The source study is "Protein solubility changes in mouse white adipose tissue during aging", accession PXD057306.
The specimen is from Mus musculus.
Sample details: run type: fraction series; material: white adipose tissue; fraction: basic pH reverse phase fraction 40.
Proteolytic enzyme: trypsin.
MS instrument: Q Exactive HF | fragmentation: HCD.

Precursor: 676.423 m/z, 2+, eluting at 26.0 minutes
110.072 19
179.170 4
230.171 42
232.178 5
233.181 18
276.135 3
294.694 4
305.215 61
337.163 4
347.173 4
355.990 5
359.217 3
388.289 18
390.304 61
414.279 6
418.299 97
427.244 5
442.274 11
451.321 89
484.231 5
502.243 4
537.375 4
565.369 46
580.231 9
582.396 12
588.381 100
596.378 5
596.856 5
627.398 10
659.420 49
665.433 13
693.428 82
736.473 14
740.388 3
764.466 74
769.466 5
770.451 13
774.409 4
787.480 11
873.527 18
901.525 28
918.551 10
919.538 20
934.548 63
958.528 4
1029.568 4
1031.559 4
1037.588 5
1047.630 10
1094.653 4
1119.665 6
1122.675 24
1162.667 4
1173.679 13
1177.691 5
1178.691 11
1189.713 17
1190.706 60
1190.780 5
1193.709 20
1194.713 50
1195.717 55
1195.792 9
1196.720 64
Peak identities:
H immonium: 110.072
internal FGA: 276.135
cleaved tag: 305.215
internal GAAH: 337.163
internal FGAA: 347.173
a1: 390.304
b1: 418.299
y1: 451.321
a2: 537.375
b2: 565.369
y2: 588.381
y3: 659.420
a4: 665.433
b4: 693.428
a5: 736.473
b5: 764.466
y5-NH3: 770.451
y5: 787.480
a6: 873.527
b6: 901.525
y6: 934.548
Proposed peptide: [+304.2071]-LFGAAHK[+304.2071] - 95%
Modified residues: a TMTpro tag on the N-terminus and a TMTpro tag on K7
Formula: C51[13C]14H104N12[15N]4O14
Explained intensity: 59%
Backbone bonds with an ion: 5 of 6
Source protein: Large ribosomal subunit protein uL23m (Mrpl23, A0A1B0GSZ9)
Protein positions: 2-8
Protein's organism: Mus musculus
Measured neutral mass: 1350.831 Da
Order not shown by the fragments: G3-A4